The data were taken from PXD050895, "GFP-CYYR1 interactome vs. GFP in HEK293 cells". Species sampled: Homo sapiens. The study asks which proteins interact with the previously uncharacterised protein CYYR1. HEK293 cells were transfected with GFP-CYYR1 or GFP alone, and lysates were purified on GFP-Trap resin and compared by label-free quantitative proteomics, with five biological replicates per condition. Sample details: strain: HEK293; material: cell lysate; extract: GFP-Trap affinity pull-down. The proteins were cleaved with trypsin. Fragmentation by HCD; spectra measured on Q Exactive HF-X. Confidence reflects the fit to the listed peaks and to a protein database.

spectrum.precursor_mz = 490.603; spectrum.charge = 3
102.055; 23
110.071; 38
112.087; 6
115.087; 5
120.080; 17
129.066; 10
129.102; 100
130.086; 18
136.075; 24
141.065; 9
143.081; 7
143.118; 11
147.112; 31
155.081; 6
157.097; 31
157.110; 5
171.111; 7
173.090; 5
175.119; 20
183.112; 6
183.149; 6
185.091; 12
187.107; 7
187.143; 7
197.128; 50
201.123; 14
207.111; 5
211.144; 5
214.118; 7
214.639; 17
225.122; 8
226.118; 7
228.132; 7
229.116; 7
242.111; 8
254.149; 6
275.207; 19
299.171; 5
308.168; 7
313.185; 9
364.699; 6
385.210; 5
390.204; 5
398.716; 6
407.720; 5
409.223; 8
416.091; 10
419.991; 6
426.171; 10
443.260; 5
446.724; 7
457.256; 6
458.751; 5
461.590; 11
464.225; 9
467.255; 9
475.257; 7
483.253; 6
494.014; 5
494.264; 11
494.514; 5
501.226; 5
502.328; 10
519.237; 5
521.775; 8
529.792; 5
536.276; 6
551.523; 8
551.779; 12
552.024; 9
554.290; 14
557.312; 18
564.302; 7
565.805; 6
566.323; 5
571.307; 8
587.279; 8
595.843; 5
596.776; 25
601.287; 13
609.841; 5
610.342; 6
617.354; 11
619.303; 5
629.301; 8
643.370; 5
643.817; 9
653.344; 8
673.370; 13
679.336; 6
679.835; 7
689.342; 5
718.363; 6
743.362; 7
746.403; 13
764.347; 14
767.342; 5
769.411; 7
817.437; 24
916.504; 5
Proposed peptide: SPGVAAAVAEDGGLKK [99%]
PTMs: none; Calculated mass: 1468.7886 Da; Cleavages seen: 12 of 15; Protein match: DCN1-like protein 5 (DCUN1D5, Q9BTE7); Position in protein: 9-24; Species: Homo sapiens; Observed mass: 1468.787 Da; Order taken from the database: V4-A5, G12-L14
Peak annotations:
| m/z | ion |
|---|---|
| 102.055 | imm(E) |
| 129.102 | y1-H2O+ |
| 130.086 | y1-NH3+ |
| 147.112 | y1+ |
| 157.097 | a2+ |
| 185.091 | b2+ |
| 214.118 | a3+ |
| 228.132 | int GVA |
| 242.111 | b3+ |
| 254.149 | int PGV |
| 275.207 | y2+ |
| 299.171 | int GVAA |
| 313.185 | int VAAA |
| 364.699 | y7-H2O++ |
| 409.223 | y8++ |
| 458.751 | y9++ |
| 461.590 | y15+++ |
| 483.253 | b6+ |
| 502.328 | y5+ |
| 529.792 | y11++ |
| 536.276 | b7-H2O+ |
| 554.290 | b7+ |
| 617.354 | y6+ |
| 653.344 | b15-H2O++ |
| 746.403 | y7+ |
| 817.437 | y8+ |
| 916.504 | y9+ |